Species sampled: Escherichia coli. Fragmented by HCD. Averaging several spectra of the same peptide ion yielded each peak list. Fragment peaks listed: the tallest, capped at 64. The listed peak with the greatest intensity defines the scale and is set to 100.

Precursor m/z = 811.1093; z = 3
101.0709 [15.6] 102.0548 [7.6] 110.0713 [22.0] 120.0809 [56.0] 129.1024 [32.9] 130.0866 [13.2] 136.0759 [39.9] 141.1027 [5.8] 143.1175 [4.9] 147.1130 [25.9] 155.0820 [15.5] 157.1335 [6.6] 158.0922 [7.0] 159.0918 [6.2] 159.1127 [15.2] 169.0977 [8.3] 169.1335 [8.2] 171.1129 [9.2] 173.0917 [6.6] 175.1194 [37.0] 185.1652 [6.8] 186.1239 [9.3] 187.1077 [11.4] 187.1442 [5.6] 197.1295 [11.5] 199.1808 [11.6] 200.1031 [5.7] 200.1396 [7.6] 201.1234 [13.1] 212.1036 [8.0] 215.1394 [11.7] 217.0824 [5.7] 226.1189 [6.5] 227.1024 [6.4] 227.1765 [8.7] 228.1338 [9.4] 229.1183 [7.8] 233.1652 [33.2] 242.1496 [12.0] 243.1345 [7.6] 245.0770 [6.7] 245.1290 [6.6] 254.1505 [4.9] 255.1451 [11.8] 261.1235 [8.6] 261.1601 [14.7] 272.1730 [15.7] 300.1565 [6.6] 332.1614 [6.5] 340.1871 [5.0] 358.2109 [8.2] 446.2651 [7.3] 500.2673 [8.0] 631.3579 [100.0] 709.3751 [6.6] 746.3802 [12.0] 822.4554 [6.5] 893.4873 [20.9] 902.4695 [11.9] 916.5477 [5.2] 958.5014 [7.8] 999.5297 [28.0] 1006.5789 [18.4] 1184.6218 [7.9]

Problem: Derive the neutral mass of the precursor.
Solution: Take the m/z, subtract 1.00728, multiply what remains by 3, and you get 2430.306 Da.

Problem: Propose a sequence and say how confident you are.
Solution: {"KYNVGFLALLQANPGVDPYVPR": "secure, 99%"}

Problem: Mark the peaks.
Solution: 101.0709 (immonium Q) | 120.0809 (immonium F) | 136.0759 (immonium Y) | 155.0820 (int. PG) | 158.0922 (y1-NH3) | 169.1335 (int. VP-CO) | 175.1194 (y1) | 186.1239 (y3^2) | 197.1295 (int. VP) | 199.1808 (int. LL-CO) | 200.1031 (int. QA) | 212.1036 (int. NP) | 227.1765 (int. LL) | 233.1652 (int. FL-CO) | 242.1496 (int. LQ) | 254.1505 (int. PGV) | 255.1451 (y2-NH3) | 261.1235 (int. PY) | 261.1601 (int. FL) | 272.1730 (y2) | 500.2673 (y9^2) | 631.3579 (y5) | 709.3751 (b6) | 746.3802 (y6) | 822.4554 (b7) | 893.4873 (b8) | 902.4695 (y8) | 999.5297 (y9) | 1006.5789 (b9) | 1184.6218 (y11)

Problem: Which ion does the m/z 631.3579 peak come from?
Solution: The peak at m/z 631.3579 belongs to y5, i.e. the last 5 residues (PYVPR), charge 1+.

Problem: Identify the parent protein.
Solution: Probable L,D-transpeptidase YcfS (ycfS, P75954), residues 62 to 83.

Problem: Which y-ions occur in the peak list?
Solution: y1, y2, y3, y5, y6, y8, y9 and y11.

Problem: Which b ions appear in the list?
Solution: b6, b7, b8 and b9.